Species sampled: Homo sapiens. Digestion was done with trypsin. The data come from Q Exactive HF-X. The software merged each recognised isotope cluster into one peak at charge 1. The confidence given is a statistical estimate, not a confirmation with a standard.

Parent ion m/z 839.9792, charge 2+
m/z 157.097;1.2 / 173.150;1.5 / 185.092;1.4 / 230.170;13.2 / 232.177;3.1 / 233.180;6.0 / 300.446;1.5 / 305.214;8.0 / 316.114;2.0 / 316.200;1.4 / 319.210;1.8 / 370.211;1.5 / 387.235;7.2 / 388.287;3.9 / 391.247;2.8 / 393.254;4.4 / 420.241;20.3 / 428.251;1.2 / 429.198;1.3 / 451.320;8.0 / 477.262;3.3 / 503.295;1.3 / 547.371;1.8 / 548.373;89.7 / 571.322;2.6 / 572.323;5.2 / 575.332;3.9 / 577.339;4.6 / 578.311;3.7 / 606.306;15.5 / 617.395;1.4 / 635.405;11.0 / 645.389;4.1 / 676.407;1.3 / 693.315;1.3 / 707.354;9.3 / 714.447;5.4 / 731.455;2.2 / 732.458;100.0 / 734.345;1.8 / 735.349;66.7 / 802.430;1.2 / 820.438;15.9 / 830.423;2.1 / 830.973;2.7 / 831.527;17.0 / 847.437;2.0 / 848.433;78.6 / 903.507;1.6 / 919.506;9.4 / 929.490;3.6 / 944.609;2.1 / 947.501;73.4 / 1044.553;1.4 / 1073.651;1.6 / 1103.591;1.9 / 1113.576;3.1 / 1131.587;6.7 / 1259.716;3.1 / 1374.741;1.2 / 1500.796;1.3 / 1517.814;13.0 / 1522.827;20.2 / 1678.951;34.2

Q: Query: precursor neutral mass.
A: 1677.944 Da, where the mass equals 2 times (m/z − 1.00728).

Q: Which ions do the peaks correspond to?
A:
y(1) +K[TMTpro]	451.32
y(2) +P	548.37
y(3) +S	635.41
y(4) +P	732.46
y(5) +V	831.53
y(6) +I	944.61
y(7) +E	1073.65
y(9) +GE	1259.72
b(1) +[TMTpro]-D	420.24
b(2) +G	477.26
b(3) +E	606.31
b(4) +E	735.35
b(5) +I	848.43
b(6) +V	947.50
b(7) +P	1044.55
b(8) +S	1131.59
y(3)-H2O	617.40
y(4)-H2O	714.45
b(5)-H2O	830.42
b(6)-H2O	929.49
b(8)-H2O	1113.58
a(3)	578.31
a(4)	707.35
a(5)	820.44
a(6)	919.51
a(8)	1103.59
precursor-H2O++	830.97
precursor	1678.95
int(PS-CO)	157.10
int(PS)	185.09
int(GEE)	316.11
int(GEEI)	429.20
cleaved tag	305.21

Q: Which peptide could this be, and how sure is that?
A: [TMTpro]-DGEEIVPSPK[TMTpro] (0.99)

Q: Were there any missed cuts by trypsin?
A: Count: 0.